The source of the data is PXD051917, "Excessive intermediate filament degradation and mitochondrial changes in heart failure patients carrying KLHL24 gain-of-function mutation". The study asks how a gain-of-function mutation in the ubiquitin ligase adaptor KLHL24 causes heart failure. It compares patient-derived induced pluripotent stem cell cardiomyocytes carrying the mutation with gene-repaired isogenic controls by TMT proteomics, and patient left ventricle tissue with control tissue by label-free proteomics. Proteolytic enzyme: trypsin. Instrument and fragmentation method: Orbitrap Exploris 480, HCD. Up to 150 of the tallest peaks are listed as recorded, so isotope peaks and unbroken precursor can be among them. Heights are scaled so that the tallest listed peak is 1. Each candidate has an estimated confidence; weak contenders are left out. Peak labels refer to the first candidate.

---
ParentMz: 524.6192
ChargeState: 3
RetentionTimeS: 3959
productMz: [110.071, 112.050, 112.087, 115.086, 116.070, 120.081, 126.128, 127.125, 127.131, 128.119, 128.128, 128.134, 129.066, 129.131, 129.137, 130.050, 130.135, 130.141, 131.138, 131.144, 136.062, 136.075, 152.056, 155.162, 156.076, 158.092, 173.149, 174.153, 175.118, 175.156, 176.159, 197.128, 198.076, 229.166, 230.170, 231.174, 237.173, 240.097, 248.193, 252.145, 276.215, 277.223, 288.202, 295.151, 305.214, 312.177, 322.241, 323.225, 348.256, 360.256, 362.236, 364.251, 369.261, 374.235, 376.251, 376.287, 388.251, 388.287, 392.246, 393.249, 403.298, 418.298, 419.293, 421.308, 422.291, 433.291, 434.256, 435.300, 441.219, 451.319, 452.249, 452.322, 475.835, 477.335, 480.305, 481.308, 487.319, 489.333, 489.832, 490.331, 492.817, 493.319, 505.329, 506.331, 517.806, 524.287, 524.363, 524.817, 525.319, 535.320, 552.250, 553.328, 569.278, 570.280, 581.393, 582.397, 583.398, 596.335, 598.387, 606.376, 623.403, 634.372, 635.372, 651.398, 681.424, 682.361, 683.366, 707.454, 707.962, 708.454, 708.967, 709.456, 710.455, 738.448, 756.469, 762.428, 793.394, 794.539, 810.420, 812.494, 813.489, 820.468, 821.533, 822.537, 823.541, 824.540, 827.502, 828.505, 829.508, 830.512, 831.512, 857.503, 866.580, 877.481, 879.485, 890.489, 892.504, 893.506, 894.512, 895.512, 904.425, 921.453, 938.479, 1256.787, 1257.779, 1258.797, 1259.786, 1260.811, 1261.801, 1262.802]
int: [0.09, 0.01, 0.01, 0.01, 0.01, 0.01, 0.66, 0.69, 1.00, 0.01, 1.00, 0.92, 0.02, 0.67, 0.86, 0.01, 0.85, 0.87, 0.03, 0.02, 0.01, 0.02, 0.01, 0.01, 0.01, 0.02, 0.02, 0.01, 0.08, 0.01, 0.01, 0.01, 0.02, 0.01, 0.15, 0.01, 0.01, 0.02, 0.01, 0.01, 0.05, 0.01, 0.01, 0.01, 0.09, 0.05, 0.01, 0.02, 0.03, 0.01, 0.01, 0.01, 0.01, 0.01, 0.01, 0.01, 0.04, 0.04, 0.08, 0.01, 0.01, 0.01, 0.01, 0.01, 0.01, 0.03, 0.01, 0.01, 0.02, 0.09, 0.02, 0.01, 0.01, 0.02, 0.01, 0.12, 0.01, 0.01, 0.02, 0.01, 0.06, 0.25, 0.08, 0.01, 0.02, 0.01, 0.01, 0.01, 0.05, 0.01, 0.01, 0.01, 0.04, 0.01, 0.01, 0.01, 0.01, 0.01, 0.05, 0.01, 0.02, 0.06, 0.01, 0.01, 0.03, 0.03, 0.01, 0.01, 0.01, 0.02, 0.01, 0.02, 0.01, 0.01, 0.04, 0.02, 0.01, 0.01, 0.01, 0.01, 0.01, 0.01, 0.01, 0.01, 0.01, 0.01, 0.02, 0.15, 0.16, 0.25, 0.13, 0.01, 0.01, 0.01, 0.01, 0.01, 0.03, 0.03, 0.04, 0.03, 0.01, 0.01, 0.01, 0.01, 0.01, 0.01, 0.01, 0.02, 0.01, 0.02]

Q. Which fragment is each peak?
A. 175.12 -> y1 | 312.18 -> y2 | 441.22 -> y3 | 569.28 -> y4 | 682.36 -> y5 | 810.42 -> y6 | 938.48 -> y7 | 392.25 -> b1 | 505.33 -> b2 | 634.37 -> b3 | 762.43 -> b4 | 890.49 -> b5 | 158.09 -> y1-NH3 | 295.15 -> y2-NH3 | 552.25 -> y4-NH3 | 793.39 -> y6-NH3 | 921.45 -> y7-NH3 | 487.32 -> b2-H2O | 364.25 -> a1 | 477.34 -> a2 | 606.38 -> a3 | 110.07 -> imm H | 112.09 -> imm R-NH3 | 305.21 -> tag ion | 126.13 -> reporter | 127.13 -> reporter | 127.13 -> reporter | 128.13 -> reporter | 128.13 -> reporter | 129.13 -> reporter | 129.14 -> reporter | 130.14 -> reporter | 130.14 -> reporter | 131.14 -> reporter | 131.14 -> reporter | 393.25 -> b1 iso1 | 506.33 -> b2 iso1 | 570.28 -> y4 iso1 | 635.37 -> b3 iso1 | 683.37 -> y5 iso1

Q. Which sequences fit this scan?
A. (tmtpro)-SLEQQLQEHR
Reliability: near certain

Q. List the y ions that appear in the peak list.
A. y1, y2, y3, y4, y5, y6 and y7.

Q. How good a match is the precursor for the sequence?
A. The theoretical value, m/z 524.6202, yields a relative error of -1.9 ppm.